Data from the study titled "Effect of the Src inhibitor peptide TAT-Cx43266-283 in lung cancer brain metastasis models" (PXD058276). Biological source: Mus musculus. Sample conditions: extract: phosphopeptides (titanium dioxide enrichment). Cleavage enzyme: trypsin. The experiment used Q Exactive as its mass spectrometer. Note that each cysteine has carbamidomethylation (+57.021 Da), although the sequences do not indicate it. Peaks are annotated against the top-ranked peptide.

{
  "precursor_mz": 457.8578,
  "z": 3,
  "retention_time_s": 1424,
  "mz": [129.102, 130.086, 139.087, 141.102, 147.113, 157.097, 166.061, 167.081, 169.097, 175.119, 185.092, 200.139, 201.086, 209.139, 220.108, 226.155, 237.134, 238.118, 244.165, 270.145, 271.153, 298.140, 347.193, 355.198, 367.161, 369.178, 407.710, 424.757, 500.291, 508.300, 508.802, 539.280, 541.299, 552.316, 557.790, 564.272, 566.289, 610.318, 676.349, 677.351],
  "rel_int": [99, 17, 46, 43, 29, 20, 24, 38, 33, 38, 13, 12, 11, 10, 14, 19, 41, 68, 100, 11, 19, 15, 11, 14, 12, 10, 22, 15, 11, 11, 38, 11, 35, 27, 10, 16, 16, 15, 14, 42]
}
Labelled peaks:
- y1, 147.113
- y2, 244.165
- y5, 541.299
- y5^2, 271.153
- y1-18, 129.102
- y1-17, 130.086
- y2-18, 226.155
- y3-18, 355.198
- y6-98, 610.318
- b2-98, 167.081
- b3-98, 238.118
- b4-98, 367.161
- b6-98, 566.289
- internal PAE, 298.140
- internal PAEA, 369.178
Leading candidate: S[+79.9663]PAEAKS[+79.9663]PAEPK
Reliability: 0.99
Not ruled out: -
Theoretical neutral mass: 1370.5520 Da; Explained intensity: 48%; Bond coverage: 3 of 11; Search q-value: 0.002; Protein match: Neurofilament heavy polypeptide (Nefh, P19246); Neutral mass: 1370.552 Da; Stretches of unproven order: S1-S7, P8-E10